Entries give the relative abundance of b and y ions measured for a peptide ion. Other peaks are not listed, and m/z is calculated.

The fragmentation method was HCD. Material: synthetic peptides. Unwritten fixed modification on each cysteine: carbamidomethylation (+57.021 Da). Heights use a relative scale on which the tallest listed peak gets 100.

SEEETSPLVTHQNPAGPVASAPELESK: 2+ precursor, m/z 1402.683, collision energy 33
234.145: 13% (y2)
363.187: 12% (y3)
476.271: 20% (y4)
702.367: 100% (y6)
773.404: 22% (y7)
860.436: 37% (y8)
931.473: 25% (y9)
1127.594: 14% (y11)
1184.616: 25% (y12)
1286.114: 26% (b25++)
1338.617: 18% (b12)
1352.706: 29% (y14)
1832.914: 16% (y18)

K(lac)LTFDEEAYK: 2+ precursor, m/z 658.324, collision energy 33
147.113: 19% (y1)
310.176: 16% (y2)
314.207: 23% (b2)
381.213: 18% (y3)
415.255: 18% (b3)
510.256: 9% (y4)
639.298: 17% (y5)
677.350: 1% (b5)
754.325: 17% (y6)
901.394: 25% (y7)
935.436: 1% (b7)
1002.441: 100% (y8)
1115.526: 21% (y9)

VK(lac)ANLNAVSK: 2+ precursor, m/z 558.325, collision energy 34
147.113: 36% (y1)
234.145: 3% (y2)
300.192: 75% (b2)
371.229: 24% (b3)
485.272: 10% (b4)
508.790: 10% (y9++)
518.293: 17% (y5)
598.356: 6% (b5)
631.377: 11% (y6)
712.399: 5% (b6)
745.420: 36% (y7)
816.457: 100% (y8)
1016.573: 9% (y9)

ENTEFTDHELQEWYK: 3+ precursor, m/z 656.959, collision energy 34
147.113: 81% (y1)
244.093: 22% (b2)
310.176: 100% (y2)
345.140: 6% (b3)
496.255: 49% (y3)
566.775: 64% (y8++)
624.288: 24% (y9++)
625.298: 47% (y4)
674.812: 56% (y10++)
748.346: 91% (y11++)
753.357: 38% (y5)
812.868: 25% (y12++)
863.391: 26% (y13++)
866.441: 61% (y6)
920.413: 5% (y14++)
995.483: 60% (y7)
1132.542: 25% (y8)
1247.569: 18% (y9)
1348.617: 13% (y10)
1495.685: 4% (y11)

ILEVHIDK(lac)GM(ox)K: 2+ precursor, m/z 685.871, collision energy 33
147.113: 33% (y1)
227.175: 100% (b2)
294.148: 5% (y2)
351.170: 7% (y3)
356.218: 71% (b3)
455.286: 5% (b4)
458.731: 50% (y7++)
508.266: 16% (y8++)
551.286: 20% (y4)
572.787: 18% (y9++)
592.345: 27% (b5)
629.329: 24% (y10++)
666.313: 37% (y5)
705.429: 15% (b6)
779.397: 46% (y6)
820.456: 14% (b7)
916.456: 77% (y7)
1015.524: 23% (y8)
1020.572: 8% (b8)
1077.594: 14% (b9)
1144.567: 33% (y9)

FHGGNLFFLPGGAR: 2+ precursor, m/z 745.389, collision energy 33
175.119: 28% (y1)
285.135: 67% (b2)
303.178: 1% (y3)
342.156: 11% (b3)
360.199: 2% (y4)
457.252: 27% (y5)
513.220: 4% (b5)
570.336: 11% (y6)
622.814: 3% (b12++)
626.305: 7% (b6)
671.854: 23% (y13++)
717.404: 20% (y7)
773.373: 7% (b7)
864.473: 30% (y8)
920.441: 4% (b8)
977.557: 11% (y9)
1033.525: 4% (b9)
1091.600: 9% (y10)
1148.621: 17% (y11)
1205.643: 100% (y12)
1244.621: 6% (b12)
1315.658: 3% (b13)
1342.702: 2% (y13)

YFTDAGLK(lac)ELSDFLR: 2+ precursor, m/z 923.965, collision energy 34
175.119: 49% (y1)
288.203: 10% (y2)
311.139: 41% (b2)
412.187: 5% (b3)
435.271: 46% (y3)
550.298: 15% (y4)
637.330: 29% (y5)
750.414: 39% (y6)
879.457: 68% (y7)
1079.573: 91% (y8)
1192.657: 24% (y9)
1249.679: 100% (y10)
1320.716: 56% (y11)
1435.743: 30% (y12)
1536.790: 35% (y13)